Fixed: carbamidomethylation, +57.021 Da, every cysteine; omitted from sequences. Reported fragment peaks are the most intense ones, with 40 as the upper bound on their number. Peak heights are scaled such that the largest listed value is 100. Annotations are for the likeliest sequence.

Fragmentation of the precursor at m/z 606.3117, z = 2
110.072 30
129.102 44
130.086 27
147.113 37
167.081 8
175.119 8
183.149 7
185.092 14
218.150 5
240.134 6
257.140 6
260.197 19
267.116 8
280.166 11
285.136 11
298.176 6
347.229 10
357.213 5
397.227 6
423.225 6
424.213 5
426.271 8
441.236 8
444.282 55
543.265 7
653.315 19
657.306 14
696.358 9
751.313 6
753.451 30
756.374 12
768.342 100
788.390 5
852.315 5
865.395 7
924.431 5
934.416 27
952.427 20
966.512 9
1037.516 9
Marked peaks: imm(H) = 110.072; y1-18 = 129.102; y1-17 = 130.086; y1 = 147.113; PS-18 internal = 167.081; PS internal = 185.092; a2 = 257.140; y2 = 260.197; PSI-18 internal = 280.166; b2 = 285.136; PSI internal = 298.176; y3 = 347.229; b3-18 = 423.225; b3-17 = 424.213; y4-18 = 426.271; b3 = 441.236; y4 = 444.282; b5 = 653.315; y6-17 = 657.306; b6-17 = 751.313; b6 = 768.342; b7 = 865.395; a8 = 924.431; b8-18 = 934.416; b8 = 952.427
Ranked matches:
- HFRPDDPSIK (high)
Mods: none
Formula: C54H82N16O16
Calculated mass: 1210.6095 Da
Precursor error: -0.5 ppm
Intensity explained: 79%
Backbone bonds with an ion: 7 of 9
Measured neutral mass: 1210.609 Da

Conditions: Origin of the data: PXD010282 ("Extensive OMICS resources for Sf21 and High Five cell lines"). The study's record names Spodoptera frugiperda and Trichoplusia ni. Protease used: trypsin. Charge deconvolution was applied to those fragments whose charge was readable.